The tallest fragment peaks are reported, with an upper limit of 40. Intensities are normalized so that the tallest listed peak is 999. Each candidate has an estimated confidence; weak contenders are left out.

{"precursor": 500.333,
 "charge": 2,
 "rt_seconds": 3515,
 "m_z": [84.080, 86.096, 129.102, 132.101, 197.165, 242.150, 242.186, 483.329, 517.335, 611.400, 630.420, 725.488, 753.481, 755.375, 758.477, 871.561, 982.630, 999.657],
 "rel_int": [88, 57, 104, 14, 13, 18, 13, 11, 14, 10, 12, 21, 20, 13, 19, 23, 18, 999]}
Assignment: KLQIKISGL
ID confidence: 0.90
Calculated monoisotopic mass: 998.6488 Da
Bonds covered: 5 of 8
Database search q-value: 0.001
Observed mass: 998.651 Da
Fragment ions: 132.101 y1, 517.335 y5, 630.420 y6, 758.477 y7, 871.561 y8, 242.186 b2, 483.329 b4, 999.657 p, 84.080 immonium K-NH3, 86.096 immonium L/I

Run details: Sample species: Homo sapiens. Conditions of this sample: run type: fraction series; strain: SK-N-MC expressing HLA-A*02:01; material: cells; health: Ewing sarcoma; treatment: untreated; extract: HLA class I peptides (bb7.2 immunoprecipitation); fraction: 4. Was there a digestion step? No, the peptides were measured without protease treatment. MS/MS acquired on Orbitrap Fusion.